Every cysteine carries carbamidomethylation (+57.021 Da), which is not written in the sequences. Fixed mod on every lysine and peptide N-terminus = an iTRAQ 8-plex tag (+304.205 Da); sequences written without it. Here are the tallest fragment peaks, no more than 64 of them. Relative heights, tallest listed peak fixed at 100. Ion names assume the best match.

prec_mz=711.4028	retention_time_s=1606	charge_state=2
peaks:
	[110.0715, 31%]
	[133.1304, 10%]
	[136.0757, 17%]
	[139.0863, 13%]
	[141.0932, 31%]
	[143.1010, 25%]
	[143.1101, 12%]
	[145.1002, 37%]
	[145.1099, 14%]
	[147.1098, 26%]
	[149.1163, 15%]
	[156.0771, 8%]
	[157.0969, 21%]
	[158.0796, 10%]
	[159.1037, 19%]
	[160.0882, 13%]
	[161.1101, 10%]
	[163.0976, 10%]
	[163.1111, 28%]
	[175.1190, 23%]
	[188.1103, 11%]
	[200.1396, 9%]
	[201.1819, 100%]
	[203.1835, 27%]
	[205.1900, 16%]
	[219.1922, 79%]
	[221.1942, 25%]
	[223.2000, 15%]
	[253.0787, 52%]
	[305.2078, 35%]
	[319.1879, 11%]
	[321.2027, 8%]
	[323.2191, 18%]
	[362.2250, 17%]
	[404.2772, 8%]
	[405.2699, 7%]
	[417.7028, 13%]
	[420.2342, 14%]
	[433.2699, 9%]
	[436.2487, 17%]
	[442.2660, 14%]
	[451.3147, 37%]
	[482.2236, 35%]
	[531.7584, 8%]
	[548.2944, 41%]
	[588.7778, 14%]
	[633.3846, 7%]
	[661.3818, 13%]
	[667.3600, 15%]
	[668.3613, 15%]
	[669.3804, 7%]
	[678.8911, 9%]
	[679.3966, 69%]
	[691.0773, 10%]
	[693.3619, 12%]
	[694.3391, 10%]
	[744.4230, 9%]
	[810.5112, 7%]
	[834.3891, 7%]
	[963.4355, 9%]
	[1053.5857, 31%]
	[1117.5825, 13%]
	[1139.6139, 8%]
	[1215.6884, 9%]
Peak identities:
451.3147 y1 +K
433.2699 b2 +GA
548.2944 b3 +D
661.3818 b4 +I
744.4230 b5-CH4SO
405.2699 a2
633.3846 a4
679.3966 p-CH4SO++
136.0757 imm Y
Interpretation: GADIM[Oxidation]YK - 90%
Mods: oxidation on M5
Monoisotopic mass: 1420.7846 Da
Precursor mass error: +4.6 ppm
Explained intensity: 16%
Cleavages seen: 4 of 6
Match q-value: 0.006
Protein: ADP/ATP translocase (LVANT2, G1FEX1)
Species: Penaeus vannamei
Order not shown by the fragments: G1-A2, M5-Y6

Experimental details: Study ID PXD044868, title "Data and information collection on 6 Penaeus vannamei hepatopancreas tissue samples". Organism: Penaeus vannamei. Recorded for this sample: material: hepatopancreas; treatment: white spot syndrome virus infection; time: 12 h post infection. Digestion: trypsin. The mass spectrometer was Q Exactive HF.